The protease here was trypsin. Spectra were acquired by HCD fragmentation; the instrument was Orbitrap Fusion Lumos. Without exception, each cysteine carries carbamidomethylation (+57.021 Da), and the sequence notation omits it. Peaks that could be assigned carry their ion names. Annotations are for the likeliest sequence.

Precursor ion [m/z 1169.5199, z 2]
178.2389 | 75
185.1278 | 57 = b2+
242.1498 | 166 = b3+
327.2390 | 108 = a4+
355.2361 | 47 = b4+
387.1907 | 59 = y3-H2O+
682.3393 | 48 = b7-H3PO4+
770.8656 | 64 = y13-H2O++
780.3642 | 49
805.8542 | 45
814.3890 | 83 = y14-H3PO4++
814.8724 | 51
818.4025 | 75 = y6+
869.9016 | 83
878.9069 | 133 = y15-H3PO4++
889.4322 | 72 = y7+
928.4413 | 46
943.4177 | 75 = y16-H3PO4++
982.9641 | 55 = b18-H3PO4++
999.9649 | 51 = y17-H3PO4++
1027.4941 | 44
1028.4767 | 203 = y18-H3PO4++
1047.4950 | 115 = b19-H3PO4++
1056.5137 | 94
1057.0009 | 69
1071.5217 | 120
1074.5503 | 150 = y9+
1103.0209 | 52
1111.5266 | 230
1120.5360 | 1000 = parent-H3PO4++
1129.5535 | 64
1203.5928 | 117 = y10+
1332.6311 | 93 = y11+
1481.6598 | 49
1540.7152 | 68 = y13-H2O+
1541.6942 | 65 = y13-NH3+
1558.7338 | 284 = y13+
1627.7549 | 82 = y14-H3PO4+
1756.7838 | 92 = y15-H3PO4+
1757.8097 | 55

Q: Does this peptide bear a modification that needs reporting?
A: Yes (phosphorylation on S7).

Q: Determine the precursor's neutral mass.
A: Neutral mass = 2 × (m/z − 1.00728) = 2337.025 Da.

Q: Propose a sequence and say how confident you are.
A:
  ALGLEES[+79.9663]PEEEGKAREQEEK [0.90]

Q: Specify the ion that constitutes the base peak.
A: m/z 1120.5360 represents parent-H3PO4++, namely the whole peptide after loss of phosphoric acid.

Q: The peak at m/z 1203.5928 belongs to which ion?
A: Ion y10+ is the peak at m/z 1203.5928: the last 10 residues (EGKAREQEEK), charge 1+.